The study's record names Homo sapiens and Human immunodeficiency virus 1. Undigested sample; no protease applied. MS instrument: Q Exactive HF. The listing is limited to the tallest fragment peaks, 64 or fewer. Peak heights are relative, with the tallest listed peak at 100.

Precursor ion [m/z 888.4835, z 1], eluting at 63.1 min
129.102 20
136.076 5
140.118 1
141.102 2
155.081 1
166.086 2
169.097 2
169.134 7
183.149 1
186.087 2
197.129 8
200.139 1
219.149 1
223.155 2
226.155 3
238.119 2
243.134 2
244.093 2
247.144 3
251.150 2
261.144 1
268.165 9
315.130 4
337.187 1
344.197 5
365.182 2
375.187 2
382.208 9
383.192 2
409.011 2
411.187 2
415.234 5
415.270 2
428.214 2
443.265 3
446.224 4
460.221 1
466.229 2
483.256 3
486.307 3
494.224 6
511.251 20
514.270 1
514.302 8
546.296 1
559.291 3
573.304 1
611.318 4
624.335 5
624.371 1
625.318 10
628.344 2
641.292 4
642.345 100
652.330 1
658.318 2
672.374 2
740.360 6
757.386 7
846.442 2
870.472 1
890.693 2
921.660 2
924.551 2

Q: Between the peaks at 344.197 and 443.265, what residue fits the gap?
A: The difference is 99.068, which corresponds to valine (V), residue mass 99.068.

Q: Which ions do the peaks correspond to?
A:
ion	m/z
y2	261.144
y3	375.187
y4	446.224
y6	642.345
b2	247.144
b3	344.197
b4	443.265
b5	514.302
b6	628.344
b7	757.386
y2-H2O	243.134
y4-H2O	428.214
y6-H2O	624.335
y6-NH3	625.318
b6-NH3	611.318
b7-NH3	740.360
a2	219.149
a4	415.270
a5	486.307
precursor-H2O	870.472
int VP-CO	169.134
int AN	186.087
int VP	197.129
int NE	244.093
int PVA	268.165
int ANE	315.130
int PVAN	382.208
int PVANE	511.251

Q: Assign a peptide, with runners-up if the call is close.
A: FVPVANEL (99%)

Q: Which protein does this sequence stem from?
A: Unconventional myosin-Id (MYO1D, O94832, Homo sapiens), residues 841 to 848.